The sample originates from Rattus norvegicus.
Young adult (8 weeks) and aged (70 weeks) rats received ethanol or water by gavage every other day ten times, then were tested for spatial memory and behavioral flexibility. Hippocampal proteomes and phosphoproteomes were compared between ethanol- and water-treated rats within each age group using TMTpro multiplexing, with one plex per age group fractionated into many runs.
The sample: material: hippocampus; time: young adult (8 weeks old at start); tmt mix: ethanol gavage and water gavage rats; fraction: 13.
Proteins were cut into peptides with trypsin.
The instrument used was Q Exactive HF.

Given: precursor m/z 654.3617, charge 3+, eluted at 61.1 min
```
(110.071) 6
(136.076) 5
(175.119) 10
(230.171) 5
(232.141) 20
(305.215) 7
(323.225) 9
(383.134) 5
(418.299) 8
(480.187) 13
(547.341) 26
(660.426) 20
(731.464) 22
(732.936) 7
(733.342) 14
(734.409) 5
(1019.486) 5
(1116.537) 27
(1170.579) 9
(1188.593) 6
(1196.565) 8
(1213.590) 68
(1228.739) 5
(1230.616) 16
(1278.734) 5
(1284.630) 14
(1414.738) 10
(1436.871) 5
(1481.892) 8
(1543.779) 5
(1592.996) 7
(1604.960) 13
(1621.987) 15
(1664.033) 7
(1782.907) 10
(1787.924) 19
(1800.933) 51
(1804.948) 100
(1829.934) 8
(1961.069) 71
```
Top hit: [TMTpro]-LEIAPPFRPRPC[Trioxidation]GR
Estimated confidence: 90%
Formula: C80[13C]7H142N24[15N]2O23S
Calculated monoisotopic mass: 1960.0637 Da
Error: -0.2 ppm
Bonds covered: 9 of 13
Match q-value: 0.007
Protein: Protein kinase C gamma type (Prkcg, P63319)
Location: 625-638
Taxon: Rattus norvegicus
Neutral mass: 1960.063 Da
Order taken from the database: P5-R8, P9-R10
Annotated peaks: precursor 1961.07, y10-NH3 1213.59, y9-NH3 1116.54, b2 547.34, b4 731.46, y2 232.14, b3 660.43, y10 1230.62, y11-NH3 1284.63, y6 733.34, y4 480.19, y1 175.12, y12 1414.74, b10 1481.89, b1 418.30, cleaved tag 305.22, b10-NH3 2+ 732.94, y13 1543.78, b8 1228.74, y8-NH3 1019.49, y3 383.13